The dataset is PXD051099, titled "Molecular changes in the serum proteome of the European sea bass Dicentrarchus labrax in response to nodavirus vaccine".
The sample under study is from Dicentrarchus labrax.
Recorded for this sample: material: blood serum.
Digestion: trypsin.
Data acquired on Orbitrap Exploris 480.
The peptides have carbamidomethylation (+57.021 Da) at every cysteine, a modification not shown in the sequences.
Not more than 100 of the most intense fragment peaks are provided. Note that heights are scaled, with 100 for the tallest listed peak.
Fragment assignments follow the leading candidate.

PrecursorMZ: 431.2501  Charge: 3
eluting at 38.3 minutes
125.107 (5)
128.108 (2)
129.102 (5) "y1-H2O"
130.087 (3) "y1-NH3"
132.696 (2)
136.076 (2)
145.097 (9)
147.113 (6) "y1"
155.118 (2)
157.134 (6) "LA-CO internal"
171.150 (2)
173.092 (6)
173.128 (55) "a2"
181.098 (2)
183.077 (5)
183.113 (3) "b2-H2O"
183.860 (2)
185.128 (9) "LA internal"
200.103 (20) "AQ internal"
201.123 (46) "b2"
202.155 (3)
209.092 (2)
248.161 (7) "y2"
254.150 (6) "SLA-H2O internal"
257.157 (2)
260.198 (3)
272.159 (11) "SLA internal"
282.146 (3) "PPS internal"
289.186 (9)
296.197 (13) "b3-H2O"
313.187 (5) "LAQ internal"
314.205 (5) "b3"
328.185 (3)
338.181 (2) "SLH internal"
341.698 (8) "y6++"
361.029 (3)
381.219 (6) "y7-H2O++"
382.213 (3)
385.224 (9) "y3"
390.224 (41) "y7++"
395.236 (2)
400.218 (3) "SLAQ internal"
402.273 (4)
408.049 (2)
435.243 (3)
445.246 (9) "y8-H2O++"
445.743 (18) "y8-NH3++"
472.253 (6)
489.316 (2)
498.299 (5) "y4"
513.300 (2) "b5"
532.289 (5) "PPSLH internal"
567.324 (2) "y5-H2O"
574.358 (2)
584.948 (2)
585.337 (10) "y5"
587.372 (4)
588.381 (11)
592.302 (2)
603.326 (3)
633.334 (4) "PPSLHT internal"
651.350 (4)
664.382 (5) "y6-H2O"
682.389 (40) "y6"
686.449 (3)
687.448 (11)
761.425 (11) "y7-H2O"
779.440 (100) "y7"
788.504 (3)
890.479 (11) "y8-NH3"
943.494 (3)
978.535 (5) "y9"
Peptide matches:
#1 LSLAQPPSLHTK: high, 99%
Modifications: none | Molecular formula: C58H98N16O17 | Theoretical neutral mass: 1290.7296 Da | Measured neutral mass: 1290.728 Da